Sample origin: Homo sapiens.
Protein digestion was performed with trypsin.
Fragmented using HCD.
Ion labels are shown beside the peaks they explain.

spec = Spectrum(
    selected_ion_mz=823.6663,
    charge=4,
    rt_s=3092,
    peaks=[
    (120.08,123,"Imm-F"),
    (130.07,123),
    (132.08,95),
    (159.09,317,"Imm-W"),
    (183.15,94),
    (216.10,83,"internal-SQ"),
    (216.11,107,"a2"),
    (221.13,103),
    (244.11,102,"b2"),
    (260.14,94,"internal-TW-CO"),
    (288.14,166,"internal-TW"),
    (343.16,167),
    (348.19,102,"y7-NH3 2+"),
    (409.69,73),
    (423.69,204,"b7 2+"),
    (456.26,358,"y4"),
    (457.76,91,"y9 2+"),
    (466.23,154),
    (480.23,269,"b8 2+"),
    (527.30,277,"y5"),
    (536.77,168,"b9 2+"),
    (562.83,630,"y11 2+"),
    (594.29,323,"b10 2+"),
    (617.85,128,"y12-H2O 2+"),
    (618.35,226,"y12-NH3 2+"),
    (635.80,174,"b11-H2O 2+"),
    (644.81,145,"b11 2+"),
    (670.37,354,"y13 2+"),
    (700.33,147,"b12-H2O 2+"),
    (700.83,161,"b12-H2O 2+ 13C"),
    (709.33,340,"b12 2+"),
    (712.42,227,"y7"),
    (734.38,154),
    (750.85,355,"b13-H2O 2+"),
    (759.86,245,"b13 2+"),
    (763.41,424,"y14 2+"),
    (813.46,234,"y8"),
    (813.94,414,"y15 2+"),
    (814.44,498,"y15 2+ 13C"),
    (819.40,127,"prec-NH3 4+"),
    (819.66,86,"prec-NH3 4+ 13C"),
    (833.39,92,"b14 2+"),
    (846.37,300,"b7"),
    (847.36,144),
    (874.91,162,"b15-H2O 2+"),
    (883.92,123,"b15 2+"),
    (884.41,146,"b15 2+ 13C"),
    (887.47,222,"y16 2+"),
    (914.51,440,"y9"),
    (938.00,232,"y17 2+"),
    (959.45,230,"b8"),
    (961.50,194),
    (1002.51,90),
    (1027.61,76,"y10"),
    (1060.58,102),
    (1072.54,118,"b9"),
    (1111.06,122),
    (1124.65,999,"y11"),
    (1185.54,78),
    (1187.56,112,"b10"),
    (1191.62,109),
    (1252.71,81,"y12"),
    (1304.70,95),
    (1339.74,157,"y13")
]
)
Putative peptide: GWNDHVHILDTETFTWSQPITTGKAPSPR
Estimated probability: 99%
Modified residues: none
Formula: C148H219N41O45
Calculated mass: 3290.6109 Da
Precursor error: +7.7 ppm
Protein match: Kelch domain-containing protein 2 (KLHDC2, Q9Y2U9)
Location: 190-218
Protein's organism: Homo sapiens
Observed mass: 3290.636 Da
Residues the ladder does not order: G1-W2, N3-H7, G23-K24, P26-R29